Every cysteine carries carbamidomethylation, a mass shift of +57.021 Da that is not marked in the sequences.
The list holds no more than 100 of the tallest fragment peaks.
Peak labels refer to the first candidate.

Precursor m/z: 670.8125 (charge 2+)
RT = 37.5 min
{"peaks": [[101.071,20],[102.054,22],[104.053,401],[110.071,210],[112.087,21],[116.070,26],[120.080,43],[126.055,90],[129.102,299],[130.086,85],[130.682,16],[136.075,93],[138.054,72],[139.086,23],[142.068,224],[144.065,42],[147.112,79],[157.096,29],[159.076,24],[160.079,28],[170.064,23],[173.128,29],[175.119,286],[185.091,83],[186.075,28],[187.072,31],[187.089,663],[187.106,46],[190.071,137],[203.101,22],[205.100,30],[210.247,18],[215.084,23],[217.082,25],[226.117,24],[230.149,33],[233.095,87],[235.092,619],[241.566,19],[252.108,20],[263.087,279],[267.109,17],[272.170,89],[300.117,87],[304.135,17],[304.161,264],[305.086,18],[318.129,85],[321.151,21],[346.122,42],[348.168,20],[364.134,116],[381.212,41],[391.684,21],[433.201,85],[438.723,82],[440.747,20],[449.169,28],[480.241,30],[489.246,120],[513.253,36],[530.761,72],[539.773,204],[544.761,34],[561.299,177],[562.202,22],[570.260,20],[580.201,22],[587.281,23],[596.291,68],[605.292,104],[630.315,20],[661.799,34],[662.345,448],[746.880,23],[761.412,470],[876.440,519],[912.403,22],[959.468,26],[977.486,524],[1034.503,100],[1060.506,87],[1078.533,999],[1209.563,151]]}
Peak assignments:
| m/z | ion |
|---|---|
| 102.054 | imm E |
| 104.053 | imm M |
| 112.087 | imm R-NH3 |
| 175.119 | y(1) |
| 185.091 | int TT-H2O |
| 203.101 | int TT |
| 205.100 | int MT-CO |
| 215.084 | int MT-H2O |
| 217.082 | int TD |
| 230.149 | int TK |
| 233.095 | int MT |
| 235.092 | a(2) |
| 263.087 | b(2) |
| 300.117 | int TTD-H2O |
| 304.161 | y(2) |
| 318.129 | int TTD |
| 346.122 | b(3)-H2O |
| 364.134 | b(3) |
| 381.212 | y(6)++ |
| 433.201 | y(3) |
| 438.723 | y(7)++ |
| 449.169 | int MTTD |
| 480.241 | y(8)-H2O++ |
| 489.246 | y(8)++ |
| 530.761 | y(9)-H2O++ |
| 539.773 | y(9)++ |
| 561.299 | y(4) |
| 562.202 | b(5)-H2O |
| 580.201 | b(5) |
| 596.291 | y(10)-H2O++ |
| 605.292 | y(10)++ |
| 661.799 | p-H2O++ |
| 662.345 | y(5) |
| 761.412 | y(6) |
| 876.440 | y(7) |
| 959.468 | y(8)-H2O |
| 977.486 | y(8) |
| 1078.533 | y(9) |
| 1209.563 | y(10) |
Sequences that fit:
1. MMTTDVTKEER (0.99)
Modified residues: none; Formula: C53H93N15O21S2; Precursor mass error: -0.6 ppm; Share of listed intensity explained: 69%; Bonds covered: 10 of 10; Precursor neutral mass: 1339.610 Da

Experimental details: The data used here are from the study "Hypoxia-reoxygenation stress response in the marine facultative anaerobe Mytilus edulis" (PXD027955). The sample under study is from Mytilus edulis. Recorded for this sample: material: digestive gland mitochondria; extract: phosphoprotein enrichment; treatment: hypoxia-reoxygenation (10 min anoxia, 15 min reoxygenation). Protein digestion was performed with trypsin. Recorded on Q Exactive.